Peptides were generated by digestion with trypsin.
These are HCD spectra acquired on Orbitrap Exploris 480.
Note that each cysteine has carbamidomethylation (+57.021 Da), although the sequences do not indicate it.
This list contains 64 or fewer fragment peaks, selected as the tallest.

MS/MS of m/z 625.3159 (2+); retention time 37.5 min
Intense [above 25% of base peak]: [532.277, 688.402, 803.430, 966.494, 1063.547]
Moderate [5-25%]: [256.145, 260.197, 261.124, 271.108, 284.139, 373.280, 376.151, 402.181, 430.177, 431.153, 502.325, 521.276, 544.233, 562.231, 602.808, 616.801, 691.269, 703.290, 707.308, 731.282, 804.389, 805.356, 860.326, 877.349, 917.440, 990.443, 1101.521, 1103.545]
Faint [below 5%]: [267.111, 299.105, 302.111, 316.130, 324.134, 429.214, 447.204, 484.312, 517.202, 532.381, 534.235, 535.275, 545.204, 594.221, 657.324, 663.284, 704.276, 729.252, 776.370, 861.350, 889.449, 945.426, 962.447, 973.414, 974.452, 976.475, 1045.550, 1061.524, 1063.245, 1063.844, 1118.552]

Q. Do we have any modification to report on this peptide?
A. The answer is no.

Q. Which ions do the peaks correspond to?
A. [(1063.547, "y(8)"), (532.277, "y(8)^2+"), (803.430, "y(6)"), (966.494, "y(7)"), (688.402, "y(5)"), (260.197, "y(2)"), (691.269, "internal PYDWE"), (502.325, "y(4)"), (256.145, "a(2)"), (373.280, "y(3)"), (376.151, "internal PYD"), (431.153, "internal DWE"), (616.801, "parent-NH3^2+"), (284.139, "b(2)"), (877.349, "b(6)"), (261.124, "internal PY"), (990.443, "b(7)"), (562.231, "b(4)"), (429.214, "internal WEL"), (316.130, "internal WE"), (594.221, "internal YDWE"), (447.204, "b(3)"), (962.447, "a(7)"), (534.235, "a(4)"), (484.312, "y(4)-H2O"), (302.111, "internal DW")]

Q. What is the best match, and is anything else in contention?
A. WPYDWELIK (confident, 99%)

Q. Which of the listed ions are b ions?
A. b2, b3, b4, b6 and b7.

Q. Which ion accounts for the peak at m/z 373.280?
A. The peak at m/z 373.280 is y(3): the last 3 residues (LIK), charge 1+.

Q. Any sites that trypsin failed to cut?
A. It has none.

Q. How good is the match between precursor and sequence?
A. That is an error of -0.5 ppm, since the calculated m/z is 625.3162.